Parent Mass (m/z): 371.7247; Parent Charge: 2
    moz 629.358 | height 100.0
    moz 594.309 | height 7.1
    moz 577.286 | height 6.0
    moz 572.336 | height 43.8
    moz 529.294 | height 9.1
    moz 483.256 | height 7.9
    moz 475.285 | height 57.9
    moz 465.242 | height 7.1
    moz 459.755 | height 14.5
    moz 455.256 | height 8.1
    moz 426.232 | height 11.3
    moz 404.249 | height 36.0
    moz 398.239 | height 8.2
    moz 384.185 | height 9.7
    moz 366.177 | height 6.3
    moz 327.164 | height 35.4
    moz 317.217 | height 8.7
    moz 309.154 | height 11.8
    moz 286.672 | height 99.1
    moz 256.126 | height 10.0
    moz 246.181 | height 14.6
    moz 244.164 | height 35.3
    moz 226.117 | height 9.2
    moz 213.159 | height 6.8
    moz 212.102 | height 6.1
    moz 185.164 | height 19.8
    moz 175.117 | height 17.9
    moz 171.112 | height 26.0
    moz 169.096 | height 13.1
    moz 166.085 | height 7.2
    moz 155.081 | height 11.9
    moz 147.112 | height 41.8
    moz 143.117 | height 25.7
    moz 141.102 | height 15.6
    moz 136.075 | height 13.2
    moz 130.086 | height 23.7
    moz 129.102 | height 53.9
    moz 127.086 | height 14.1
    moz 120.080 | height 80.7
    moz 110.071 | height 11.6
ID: LGPASAVK - 99%
Modifications: none | Formula: C33H59N9O10 | Theoretical neutral mass: 741.4385 Da | Mass error: -4.9 ppm | Backbone bonds with an ion: 7 of 7 | Source protein: Lysine-specific demethylase 2B (KDM2B, Q8NHM5) | Residues: 589-596 | Neutral mass: 741.435 Da | Order not shown by the fragments: none
Peak labels: 127.086 int. GP-CO | 129.102 y1-H2O | 130.086 y1-NH3 | 141.102 int. PA-CO | 143.117 a2 | 147.112 y1 | 155.081 int. GP | 169.096 int. PA | 171.112 b2 | 226.117 int. GPA | 246.181 y2 | 256.126 int. PAS | 286.672 y6(2+) | 317.217 y3 | 327.164 int. PASA | 398.239 a5 | 404.249 y4 | 426.232 b5 | 475.285 y5 | 572.336 y6 | 629.358 y7

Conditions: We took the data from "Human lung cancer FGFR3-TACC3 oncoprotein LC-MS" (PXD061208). Sample source (organism): Homo sapiens. The digest was prepared with trypsin. Instrument: Orbitrap Exploris 480; fragmentation: HCD.